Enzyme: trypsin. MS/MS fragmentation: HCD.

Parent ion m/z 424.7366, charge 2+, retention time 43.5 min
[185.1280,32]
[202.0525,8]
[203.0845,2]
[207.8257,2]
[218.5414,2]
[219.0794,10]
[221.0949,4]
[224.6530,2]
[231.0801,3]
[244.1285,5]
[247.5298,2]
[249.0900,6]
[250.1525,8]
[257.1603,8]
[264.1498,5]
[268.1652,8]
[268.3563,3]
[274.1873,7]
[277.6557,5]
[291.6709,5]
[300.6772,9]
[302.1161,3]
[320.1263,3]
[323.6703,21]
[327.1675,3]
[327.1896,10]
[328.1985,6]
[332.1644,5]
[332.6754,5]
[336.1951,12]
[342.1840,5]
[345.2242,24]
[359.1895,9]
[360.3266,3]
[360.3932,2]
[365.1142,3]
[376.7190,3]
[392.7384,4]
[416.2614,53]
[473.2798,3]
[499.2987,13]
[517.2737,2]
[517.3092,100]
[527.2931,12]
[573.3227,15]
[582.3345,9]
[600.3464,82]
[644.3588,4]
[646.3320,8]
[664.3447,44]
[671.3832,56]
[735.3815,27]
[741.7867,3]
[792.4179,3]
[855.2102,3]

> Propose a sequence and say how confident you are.
LAM[Oxidation]TAAVR [99%]

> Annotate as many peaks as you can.
b2 185.1280; int(AM[Oxidation]) 219.0794; int(M[Oxidation]T-CO) 221.0949; int(M[Oxidation]T-H2O) 231.0801; int(TAA) 244.1285; int(M[Oxidation]T) 249.0900; y5-H2O^2+ 250.1525; y2-NH3 257.1603; b3-CH4SO 268.1652; y2 274.1873; y6-CH4SO^2+ 300.6772; int(AM[Oxidation]T-H2O) 302.1161; int(AM[Oxidation]T) 320.1263; y6-H2O^2+ 323.6703; y3-NH3 328.1985; b3 332.1644; y6^2+ 332.6754; y3 345.2242; y7-H2O^2+ 359.1895; precursor-CH4SO^2+ 392.7384; y4 416.2614; y5-H2O 499.2987; y5 517.3092; y6-CH4SO 600.3464; y6-H2O 646.3320; y6 664.3447; y7-CH4SO 671.3832; y7 735.3815

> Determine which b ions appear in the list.
b2 and b3.

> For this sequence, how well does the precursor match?
Theory gives m/z 424.7366; the error is then +0.1 ppm.

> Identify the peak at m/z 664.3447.
The ion y6 accounts for m/z 664.3447: the last 6 residues (MTAAVR), charge 1+.

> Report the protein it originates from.
fructose-bisphosphate aldolase (fbaA, Q8KDJ7), residues 275 to 282.